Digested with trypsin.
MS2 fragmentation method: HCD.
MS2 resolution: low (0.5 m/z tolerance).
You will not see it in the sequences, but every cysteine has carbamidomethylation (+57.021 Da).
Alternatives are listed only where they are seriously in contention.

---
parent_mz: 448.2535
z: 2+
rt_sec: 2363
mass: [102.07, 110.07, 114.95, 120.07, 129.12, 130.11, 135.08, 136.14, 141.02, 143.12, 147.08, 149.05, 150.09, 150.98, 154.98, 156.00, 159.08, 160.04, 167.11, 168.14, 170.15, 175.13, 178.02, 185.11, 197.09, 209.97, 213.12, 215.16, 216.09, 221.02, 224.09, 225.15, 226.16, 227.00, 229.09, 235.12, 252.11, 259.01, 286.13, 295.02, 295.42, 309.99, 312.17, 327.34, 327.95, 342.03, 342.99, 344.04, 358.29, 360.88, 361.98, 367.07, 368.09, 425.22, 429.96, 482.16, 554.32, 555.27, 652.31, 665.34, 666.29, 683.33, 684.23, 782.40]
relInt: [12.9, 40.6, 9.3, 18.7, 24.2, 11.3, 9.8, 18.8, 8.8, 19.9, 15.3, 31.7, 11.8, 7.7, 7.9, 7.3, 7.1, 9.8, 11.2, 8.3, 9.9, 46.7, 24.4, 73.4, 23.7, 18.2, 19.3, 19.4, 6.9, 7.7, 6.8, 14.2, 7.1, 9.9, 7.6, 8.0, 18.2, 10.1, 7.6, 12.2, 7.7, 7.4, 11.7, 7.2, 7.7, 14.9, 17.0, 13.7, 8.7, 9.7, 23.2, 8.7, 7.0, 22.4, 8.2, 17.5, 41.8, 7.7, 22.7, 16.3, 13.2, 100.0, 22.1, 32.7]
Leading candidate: LVEEIHR
P(correct): 98%
Elemental formula: C39H66N12O12; Calculated mass: 894.4923 Da; Precursor error: +0.1 ppm; Matched intensity: 40%; Bonds covered: 6 of 6; Peptide ends: one end was not made by the enzyme; Order not fixed by the main ion series: none
Assignments: y5 = 683.33; a2 = 185.11; y1 = 175.13; y4 = 554.32; Imm-H = 110.07; y6 = 782.40; y3 = 425.22; y5 13C = 684.23; b2 = 213.12; y5-H2O = 665.34; y2 = 312.17; y4 13C = 555.27